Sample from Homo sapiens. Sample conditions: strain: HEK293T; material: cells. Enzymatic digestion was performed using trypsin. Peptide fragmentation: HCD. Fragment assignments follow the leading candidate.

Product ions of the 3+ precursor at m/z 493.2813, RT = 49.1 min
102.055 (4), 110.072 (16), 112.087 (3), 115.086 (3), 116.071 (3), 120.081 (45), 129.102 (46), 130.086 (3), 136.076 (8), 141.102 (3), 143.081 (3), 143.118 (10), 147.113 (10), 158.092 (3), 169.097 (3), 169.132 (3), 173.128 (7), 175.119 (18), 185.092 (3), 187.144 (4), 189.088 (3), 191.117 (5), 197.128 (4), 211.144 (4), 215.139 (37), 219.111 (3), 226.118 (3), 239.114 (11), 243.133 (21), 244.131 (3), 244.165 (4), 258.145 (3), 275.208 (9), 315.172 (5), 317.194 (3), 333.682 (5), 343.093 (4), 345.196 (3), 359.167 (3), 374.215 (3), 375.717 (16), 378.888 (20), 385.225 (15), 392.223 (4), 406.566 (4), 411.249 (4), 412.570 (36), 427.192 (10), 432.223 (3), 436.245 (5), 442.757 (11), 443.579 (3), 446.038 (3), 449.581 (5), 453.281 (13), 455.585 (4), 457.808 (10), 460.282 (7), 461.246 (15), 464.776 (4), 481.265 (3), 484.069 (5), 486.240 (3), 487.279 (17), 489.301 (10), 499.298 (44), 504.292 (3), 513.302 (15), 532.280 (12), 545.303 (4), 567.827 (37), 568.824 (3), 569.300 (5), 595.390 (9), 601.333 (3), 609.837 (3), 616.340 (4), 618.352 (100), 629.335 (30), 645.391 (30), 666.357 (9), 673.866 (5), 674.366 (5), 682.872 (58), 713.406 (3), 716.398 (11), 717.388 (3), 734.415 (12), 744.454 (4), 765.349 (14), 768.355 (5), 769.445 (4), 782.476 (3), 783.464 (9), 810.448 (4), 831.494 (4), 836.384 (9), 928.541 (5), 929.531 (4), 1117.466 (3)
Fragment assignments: 175.12 y_1 +R, 374.22 y_4 +AAG, 461.25 y_5 +S, 532.28 y_6 +A, 629.34 y_7 +P, 315.17 y_7 2+, 442.76 y_9 2+ +RV, 499.30 y_10 2+ +I, 567.83 y_11 2+ +H, 378.89 y_11 3+, 618.35 y_12 2+ +T, 412.57 y_12 3+, 682.87 y_13 2+ +E, 455.59 y_13 3+, 243.13 b_2 +LE, 375.72 b_6 2+, 158.09 y_1-NH3, 609.84 y_12-NH3 2+, 673.87 y_13-H2O 2+, 674.37 y_13-NH3 2+, 928.54 b_8-H2O, 464.78 b_8-H2O 2+, 215.14 a_2, 487.28 p-H2O 3+, 115.09 internal-AA-CO, 141.10 internal-PA-CO, 143.08 internal-AA, 169.10 internal-PA, 169.13 internal-VP-CO, 197.13 internal-VP, 239.11 internal-TH, 102.06 Imm-E, 110.07 Imm-H, 112.09 Imm-R-NH3
Candidate: LETHIRVPASAAGR (almost certain)
Modifications: none
Theoretical neutral mass: 1476.8161 Da
Mass error: +4.0 ppm
Intensity explained: 54%
Backbone bonds with an ion: 11 of 13
From protein: Insulin-like growth factor 2 mRNA-binding protein 1 (IGF2BP1, Q9NZI8)
Location: 488-501
Organism: Homo sapiens
Measured neutral mass: 1476.822 Da
Residues whose order the peaks leave open: A11-G13